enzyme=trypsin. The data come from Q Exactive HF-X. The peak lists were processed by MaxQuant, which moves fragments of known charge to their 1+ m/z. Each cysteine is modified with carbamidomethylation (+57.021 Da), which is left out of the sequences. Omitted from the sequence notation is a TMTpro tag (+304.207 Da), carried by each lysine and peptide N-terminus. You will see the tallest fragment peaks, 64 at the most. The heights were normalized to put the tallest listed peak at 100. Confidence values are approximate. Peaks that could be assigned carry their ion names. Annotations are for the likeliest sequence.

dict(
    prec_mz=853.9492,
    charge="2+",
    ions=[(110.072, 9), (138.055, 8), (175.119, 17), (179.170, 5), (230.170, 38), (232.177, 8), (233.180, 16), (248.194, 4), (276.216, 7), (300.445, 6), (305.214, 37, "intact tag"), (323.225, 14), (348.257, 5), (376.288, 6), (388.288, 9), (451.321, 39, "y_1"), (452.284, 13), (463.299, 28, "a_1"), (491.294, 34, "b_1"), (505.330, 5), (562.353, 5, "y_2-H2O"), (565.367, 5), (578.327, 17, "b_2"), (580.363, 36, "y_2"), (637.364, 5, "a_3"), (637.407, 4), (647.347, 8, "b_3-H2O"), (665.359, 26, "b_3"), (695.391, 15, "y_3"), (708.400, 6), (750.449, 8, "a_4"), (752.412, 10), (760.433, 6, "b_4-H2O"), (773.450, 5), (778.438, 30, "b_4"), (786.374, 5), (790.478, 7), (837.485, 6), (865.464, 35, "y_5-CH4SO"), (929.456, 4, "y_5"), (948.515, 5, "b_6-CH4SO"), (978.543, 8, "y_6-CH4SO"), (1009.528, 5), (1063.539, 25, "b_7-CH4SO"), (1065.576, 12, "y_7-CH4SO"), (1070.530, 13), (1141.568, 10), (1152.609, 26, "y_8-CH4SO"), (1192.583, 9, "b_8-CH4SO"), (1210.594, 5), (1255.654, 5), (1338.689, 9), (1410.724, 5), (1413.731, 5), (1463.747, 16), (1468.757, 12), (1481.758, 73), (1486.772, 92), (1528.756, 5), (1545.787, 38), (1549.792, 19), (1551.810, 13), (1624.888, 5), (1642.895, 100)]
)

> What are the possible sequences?
WSSLSM[Oxidation]DEK (99%)

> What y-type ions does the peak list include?
y1, y2, y3 and y5.

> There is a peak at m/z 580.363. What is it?
m/z 580.363 = y_2; the last 2 residues (EK), charge 1+.

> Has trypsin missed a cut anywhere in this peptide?
Missed cleavages: none.

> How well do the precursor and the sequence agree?
Expected m/z 853.9494; deviation -0.2 ppm.